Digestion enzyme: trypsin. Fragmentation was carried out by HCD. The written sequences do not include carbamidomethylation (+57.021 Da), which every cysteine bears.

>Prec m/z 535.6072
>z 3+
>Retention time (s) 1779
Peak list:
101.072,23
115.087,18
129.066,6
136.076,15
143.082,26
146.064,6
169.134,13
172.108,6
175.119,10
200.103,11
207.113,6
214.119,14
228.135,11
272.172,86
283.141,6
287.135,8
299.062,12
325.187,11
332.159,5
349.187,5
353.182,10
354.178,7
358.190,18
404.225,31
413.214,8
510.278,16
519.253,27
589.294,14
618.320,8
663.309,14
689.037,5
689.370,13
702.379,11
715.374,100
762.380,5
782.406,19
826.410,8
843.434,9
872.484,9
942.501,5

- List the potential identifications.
  AAAYSAQVQPVDGATR (0.99)

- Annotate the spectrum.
  y1: 175.119
y4: 404.225
y5: 519.253
y6: 618.320
y7: 715.374
y7(2+): 358.190
y8: 843.434
y9: 942.501
b2: 143.082
b3: 214.119
b7: 663.309
b8: 762.380
y7-H2O(2+): 349.187
y8-NH3: 826.410
y8-H2O(2+): 413.214
a2: 115.087
GA internal: 129.066
AQ-CO internal: 172.108
AQ internal: 200.103
QV internal: 228.135
SAQ internal: 287.135
VQP internal: 325.187
imm. Q: 101.072
imm. Y: 136.076

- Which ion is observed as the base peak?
  The peak at m/z 715.374 is assigned to y7, which represents the last 7 residues (PVDGATR), charge 1+.

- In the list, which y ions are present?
  y1, y4, y5, y6, y7, y8 and y9.

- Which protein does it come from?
  UPF0488 protein C8orf33 (C8orf33, Q9H7E9), residues 183 to 198.